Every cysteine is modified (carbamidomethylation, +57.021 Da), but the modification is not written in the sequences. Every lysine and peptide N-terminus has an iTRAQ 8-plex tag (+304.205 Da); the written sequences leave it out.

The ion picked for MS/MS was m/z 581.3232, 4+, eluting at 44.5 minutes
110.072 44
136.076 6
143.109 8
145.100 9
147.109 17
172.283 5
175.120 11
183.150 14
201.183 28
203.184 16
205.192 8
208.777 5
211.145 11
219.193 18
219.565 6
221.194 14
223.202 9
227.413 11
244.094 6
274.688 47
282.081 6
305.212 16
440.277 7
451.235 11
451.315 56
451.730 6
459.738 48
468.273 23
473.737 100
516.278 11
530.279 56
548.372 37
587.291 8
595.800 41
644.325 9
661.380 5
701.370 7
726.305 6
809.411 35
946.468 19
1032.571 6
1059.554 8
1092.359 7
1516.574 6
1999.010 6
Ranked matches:
1. QFNDHLMPLISSSPK - 99%
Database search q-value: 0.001
Residues the ladder does not order: Q1-D4, L9-S13
Peak identities: 110.072 is Imm-H, 183.150 is internal PL-CO, 211.145 is internal PL, 274.688 is y2²⁺, 305.212 is intact tag, 451.315 is y1, 473.737 is b5²⁺, 530.279 is b6²⁺, 548.372 is y2, 587.291 is b7-NH3²⁺, 595.800 is b7²⁺, 644.325 is b8²⁺, 809.411 is b4, 946.468 is b5, 1059.554 is b6

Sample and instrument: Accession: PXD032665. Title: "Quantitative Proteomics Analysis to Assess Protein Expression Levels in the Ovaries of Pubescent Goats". Taxonomy: Capra hircus. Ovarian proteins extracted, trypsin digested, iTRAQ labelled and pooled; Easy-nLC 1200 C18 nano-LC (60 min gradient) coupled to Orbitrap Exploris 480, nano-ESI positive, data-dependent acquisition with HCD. Experimental condition: strain: Anhui white goat; material: ovary; itraq mix: prepubertal and pubertal ovaries. The sample was digested using trypsin.